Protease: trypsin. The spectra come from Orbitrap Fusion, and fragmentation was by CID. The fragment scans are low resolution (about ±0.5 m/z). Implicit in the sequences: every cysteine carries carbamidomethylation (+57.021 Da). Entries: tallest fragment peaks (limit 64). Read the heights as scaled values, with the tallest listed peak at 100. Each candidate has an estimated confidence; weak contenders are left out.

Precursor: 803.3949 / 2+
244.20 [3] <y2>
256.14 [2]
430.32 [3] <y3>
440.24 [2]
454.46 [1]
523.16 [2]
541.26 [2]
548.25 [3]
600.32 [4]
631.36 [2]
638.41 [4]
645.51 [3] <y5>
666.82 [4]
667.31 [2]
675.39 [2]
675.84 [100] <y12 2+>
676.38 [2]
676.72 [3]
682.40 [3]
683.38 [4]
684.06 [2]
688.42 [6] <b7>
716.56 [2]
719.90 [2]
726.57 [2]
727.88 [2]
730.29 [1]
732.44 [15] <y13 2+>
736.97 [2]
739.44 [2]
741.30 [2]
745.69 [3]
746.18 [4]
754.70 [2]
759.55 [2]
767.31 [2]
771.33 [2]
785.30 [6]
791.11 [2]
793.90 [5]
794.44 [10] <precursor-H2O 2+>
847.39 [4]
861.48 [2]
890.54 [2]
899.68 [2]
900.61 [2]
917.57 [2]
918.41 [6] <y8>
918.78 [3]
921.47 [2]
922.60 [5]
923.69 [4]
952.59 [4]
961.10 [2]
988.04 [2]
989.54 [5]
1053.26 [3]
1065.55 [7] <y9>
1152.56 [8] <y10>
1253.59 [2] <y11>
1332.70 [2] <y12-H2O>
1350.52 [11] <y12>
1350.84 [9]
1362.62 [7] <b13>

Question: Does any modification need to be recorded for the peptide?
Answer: Negative.

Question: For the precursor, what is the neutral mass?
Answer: 1604.775 Da; that is (m/z − 1.00728) times 2.

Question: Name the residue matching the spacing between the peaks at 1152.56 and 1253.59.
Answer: The gap is 101.03, which matches threonine (T), residue mass 101.05.

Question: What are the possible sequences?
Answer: AAIPTSFDSATNWPK
Confidence: confident
Other contenders: n/a

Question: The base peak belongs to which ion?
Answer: It is y12 2+ at m/z 675.84: the last 12 residues (PTSFDSATNWPK), charge 2+.

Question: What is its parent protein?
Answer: Peptidase C1A papain C-terminal domain-containing protein (AB1Y20_006250, A0AB34J3G5), residues 83 to 97.